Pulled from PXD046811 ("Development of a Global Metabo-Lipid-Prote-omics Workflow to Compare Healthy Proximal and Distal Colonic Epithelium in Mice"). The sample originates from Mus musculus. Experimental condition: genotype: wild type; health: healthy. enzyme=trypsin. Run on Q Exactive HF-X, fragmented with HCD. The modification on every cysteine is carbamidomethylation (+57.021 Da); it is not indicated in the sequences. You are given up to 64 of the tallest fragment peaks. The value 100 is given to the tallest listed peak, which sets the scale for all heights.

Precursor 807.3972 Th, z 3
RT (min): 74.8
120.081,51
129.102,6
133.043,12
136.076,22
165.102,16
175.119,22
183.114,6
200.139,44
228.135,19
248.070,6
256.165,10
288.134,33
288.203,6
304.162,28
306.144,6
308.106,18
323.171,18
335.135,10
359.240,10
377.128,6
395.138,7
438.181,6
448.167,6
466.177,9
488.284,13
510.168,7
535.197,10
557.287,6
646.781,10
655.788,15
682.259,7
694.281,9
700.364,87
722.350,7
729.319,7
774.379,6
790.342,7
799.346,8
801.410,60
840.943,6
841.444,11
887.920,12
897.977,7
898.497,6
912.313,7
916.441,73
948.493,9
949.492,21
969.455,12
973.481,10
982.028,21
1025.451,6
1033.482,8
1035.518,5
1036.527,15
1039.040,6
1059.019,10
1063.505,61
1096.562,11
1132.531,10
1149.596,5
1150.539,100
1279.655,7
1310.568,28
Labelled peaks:
175.119 → y1
304.162 → y2
887.920 → y15++
969.455 → y16++
1033.482 → y17++
722.350 → y18+++
774.379 → y20+++
256.165 → b3
1059.019 → b19++
129.102 → a2
288.134 → internal-GTF-H2O
306.144 → internal-GTF
120.081 → Imm-F
136.076 → Imm-Y
Leading candidate: VGVVQYSHEGTFEAIRLDDER [90%]
Precursor error: -2.9 ppm | Matched intensity: 21% | Bonds covered: 7 of 20 | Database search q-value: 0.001 | Organism: Mus musculus | Measured neutral mass: 2419.170 Da | Order not shown by the fragments: G2-V3, S7-D19